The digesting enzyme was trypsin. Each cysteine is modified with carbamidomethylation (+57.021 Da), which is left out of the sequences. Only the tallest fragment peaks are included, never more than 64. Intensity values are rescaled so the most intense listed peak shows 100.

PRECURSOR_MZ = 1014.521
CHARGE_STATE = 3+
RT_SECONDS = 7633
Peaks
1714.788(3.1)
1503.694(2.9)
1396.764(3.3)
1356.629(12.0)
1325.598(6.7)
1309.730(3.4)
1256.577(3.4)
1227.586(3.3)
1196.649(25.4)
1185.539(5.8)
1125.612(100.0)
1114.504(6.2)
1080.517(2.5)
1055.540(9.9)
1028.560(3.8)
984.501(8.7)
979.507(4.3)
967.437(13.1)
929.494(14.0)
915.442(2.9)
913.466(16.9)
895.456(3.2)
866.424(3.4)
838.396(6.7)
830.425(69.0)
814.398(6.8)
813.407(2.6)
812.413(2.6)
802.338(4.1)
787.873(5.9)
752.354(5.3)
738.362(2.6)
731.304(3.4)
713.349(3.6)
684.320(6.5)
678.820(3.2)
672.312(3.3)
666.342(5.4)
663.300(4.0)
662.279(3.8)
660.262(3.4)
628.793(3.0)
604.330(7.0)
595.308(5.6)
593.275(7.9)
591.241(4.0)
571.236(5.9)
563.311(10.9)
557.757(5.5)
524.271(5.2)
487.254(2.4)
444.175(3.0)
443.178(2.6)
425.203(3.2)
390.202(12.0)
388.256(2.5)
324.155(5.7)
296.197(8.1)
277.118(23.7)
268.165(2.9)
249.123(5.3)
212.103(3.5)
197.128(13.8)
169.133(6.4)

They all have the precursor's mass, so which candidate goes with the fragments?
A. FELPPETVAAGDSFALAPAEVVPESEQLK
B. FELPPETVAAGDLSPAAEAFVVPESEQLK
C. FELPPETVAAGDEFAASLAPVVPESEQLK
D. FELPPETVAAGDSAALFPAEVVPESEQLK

Choice C, FELPPETVAAGDEFAASLAPVVPESEQLK.

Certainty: 0.99
Peak annotations:
388.26,y3
604.33,y5
830.43,y7
929.49,y8
1028.56,y9
1125.61,y10
563.31,y10²⁺
1196.65,y11
1309.73,y12
1396.76,y13
277.12,b2
390.20,b3
487.25,b4
713.35,b6
814.40,b7
913.47,b8
984.50,b9
1055.54,b10
1227.59,b12
1356.63,b13
1503.69,b14
812.41,y7-H2O
895.46,b8-H2O
1714.79,b17-H2O
249.12,a2
169.13,int(PV-CO)
197.13,int(PV)
268.17,int(APV)
296.20,int(PVV)
324.16,int(PPE)
425.20,int(PPET)
443.18,int(PESE)
524.27,int(PPETV)
571.24,int(PESEQ)
595.31,int(PPETVA)
684.32,int(PESEQL)